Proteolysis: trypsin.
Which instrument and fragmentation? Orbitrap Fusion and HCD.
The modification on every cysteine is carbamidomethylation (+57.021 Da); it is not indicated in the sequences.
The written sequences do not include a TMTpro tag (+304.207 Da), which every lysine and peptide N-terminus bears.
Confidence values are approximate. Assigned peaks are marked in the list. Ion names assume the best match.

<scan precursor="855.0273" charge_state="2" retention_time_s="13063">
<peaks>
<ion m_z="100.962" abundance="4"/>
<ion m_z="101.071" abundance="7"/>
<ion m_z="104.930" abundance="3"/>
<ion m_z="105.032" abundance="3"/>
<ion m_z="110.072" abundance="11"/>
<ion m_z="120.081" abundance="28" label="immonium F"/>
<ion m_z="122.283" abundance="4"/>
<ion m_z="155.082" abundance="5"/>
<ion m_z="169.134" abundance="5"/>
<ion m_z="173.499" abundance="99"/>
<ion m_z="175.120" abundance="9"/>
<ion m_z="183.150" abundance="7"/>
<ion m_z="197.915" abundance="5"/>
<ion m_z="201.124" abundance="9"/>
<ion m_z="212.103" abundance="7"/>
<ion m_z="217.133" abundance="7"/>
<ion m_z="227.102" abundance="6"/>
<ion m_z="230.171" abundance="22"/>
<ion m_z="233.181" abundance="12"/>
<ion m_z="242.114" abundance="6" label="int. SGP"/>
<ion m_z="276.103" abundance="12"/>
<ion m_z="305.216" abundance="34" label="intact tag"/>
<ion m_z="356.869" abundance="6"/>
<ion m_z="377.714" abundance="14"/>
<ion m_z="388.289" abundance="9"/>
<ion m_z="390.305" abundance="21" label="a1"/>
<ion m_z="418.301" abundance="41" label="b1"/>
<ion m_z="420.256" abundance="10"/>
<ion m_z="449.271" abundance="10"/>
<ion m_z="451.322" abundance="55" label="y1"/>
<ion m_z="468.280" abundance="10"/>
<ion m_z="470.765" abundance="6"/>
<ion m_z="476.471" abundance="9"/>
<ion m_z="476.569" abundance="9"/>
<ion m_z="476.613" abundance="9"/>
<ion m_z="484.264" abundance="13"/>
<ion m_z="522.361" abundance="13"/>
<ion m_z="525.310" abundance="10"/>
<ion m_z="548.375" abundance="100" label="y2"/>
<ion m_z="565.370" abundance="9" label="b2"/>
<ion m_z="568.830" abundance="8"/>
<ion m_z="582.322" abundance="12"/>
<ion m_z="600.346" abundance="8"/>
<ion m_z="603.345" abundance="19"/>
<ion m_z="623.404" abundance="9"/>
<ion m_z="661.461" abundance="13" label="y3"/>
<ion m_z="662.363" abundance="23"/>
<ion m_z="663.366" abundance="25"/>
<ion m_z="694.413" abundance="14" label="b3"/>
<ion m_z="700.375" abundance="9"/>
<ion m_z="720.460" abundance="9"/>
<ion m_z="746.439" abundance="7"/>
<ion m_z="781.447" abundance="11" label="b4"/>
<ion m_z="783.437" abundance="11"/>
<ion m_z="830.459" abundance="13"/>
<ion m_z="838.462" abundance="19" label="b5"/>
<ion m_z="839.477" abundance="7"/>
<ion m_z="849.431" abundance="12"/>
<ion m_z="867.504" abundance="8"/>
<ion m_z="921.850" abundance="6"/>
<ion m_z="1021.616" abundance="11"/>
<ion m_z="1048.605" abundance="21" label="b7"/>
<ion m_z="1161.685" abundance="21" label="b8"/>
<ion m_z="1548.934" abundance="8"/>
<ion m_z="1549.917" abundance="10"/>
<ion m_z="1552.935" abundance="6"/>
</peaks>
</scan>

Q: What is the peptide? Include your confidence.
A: {"IFESGPILPK": 0.99}

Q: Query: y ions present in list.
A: y1, y2 and y3.

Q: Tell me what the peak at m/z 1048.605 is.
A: mz=1048.605; ion=b7; description=the first 7 residues (IFESGPI), charge 1+

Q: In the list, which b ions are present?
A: b1, b2, b3, b4, b5, b7 and b8.